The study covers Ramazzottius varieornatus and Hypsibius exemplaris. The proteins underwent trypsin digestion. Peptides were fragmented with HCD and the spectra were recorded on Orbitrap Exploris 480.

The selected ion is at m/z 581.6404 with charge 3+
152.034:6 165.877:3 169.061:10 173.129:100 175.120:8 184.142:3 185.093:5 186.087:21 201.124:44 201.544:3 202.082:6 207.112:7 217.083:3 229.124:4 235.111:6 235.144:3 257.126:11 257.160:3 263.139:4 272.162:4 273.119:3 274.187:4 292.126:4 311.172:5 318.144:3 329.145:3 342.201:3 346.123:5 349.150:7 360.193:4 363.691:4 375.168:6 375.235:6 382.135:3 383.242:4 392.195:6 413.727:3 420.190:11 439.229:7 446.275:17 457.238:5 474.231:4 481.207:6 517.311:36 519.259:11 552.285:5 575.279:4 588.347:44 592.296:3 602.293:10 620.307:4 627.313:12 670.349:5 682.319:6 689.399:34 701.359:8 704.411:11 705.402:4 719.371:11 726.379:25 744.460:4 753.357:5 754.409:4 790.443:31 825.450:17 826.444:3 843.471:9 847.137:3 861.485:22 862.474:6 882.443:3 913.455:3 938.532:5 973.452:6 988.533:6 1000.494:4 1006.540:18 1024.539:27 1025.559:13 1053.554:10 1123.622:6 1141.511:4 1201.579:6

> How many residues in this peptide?
Residue count: 18.

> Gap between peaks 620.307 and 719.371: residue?
The gap is 99.064, which matches valine (V), residue mass 99.068.

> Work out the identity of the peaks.
175.120	y1
274.187	y2
375.235	y3
446.275	y4
517.311	y5
588.347	y6
689.399	y7
790.443	y8
861.485	y9
1024.539	y10
1123.622	y11
201.124	b2
272.162	b3
457.238	b6
620.307	b7
719.371	b8
882.443	b9
257.160	y2-NH3
843.471	y9-H2O
1006.540	y10-H2O
670.349	y13-H2O^2
311.172	b4-H2O
439.229	b6-H2O
602.293	b7-H2O
701.359	b8-H2O
173.129	a2
207.112	internal AY-CO
235.111	internal AY
235.144	internal YV-CO
257.126	internal AGGA
263.139	internal YV
349.150	internal GGAY

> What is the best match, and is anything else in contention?
TVAGGAYVYATTAAATVR - firm, 99%
Probable co-eluting peptide: GQSNSDKPGSSIIDLVVEDHVK, charge 4, m/z 581.80; its peaks: b2 186.087, b3 273.119, y3 383.242, y5 627.313, y6 726.379, y7 825.450, y8 938.532, y9 1053.554